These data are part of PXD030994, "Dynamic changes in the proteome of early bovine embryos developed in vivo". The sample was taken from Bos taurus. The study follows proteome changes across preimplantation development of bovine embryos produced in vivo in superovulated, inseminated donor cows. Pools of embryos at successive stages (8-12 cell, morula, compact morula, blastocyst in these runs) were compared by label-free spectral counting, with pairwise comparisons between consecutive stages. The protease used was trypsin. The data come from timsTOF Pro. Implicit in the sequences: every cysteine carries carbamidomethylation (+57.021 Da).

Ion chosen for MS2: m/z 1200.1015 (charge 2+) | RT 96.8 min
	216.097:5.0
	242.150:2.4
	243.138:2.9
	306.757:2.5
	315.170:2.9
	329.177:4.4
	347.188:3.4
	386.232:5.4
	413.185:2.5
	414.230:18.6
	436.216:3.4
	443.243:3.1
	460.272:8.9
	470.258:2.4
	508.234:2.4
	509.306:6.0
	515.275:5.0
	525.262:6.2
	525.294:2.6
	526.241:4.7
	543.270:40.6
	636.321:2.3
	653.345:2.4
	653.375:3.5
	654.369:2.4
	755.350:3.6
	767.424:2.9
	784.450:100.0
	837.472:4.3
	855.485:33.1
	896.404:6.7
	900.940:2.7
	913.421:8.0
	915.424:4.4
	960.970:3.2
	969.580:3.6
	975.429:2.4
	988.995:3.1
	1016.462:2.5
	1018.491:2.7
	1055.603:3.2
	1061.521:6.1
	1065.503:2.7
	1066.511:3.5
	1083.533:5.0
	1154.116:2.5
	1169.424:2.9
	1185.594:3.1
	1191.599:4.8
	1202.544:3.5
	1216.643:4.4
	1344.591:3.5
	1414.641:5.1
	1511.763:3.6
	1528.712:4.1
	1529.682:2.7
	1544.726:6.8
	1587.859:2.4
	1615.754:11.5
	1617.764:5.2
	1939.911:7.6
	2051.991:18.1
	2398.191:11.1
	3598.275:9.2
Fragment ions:
347.188,y3
460.272,y4
784.450,y7
855.485,y8
1055.603,y10
1587.859,y15
315.170,b3
414.230,b4
543.270,b5
755.350,b7
913.421,b9
1083.533,b11
1344.591,b13
1544.726,b15
1615.754,b16
1939.911,b19
242.150,y2-H2O
243.138,y2-NH3
329.177,y3-H2O
443.243,y4-NH3
767.424,y7-NH3
837.472,y8-H2O
525.262,b5-H2O
526.241,b5-NH3
896.404,b9-NH3
1065.503,b11-H2O
1066.511,b11-NH3
515.275,a5
1191.599,prec-NH3++
216.097,internal SQ
Candidate: SLNVEPDGTGLTCSLAPNILSQL
Estimated confidence: firm, 99%
Modifications: only the fixed ones; Formula: C102H171N27O37S; Theoretical neutral mass: 2398.2050 Da; Precursor mass error: -6.9 ppm; Protein: Peroxiredoxin-5, mitochondrial (PRDX5, Q9BGI1); Protein's organism: Bos taurus; Observed mass: 2398.188 Da; Order taken from the database: S1-N3, P6-D7, G10-L11, T12-C13, S14-L15, P17-I19, S21-L23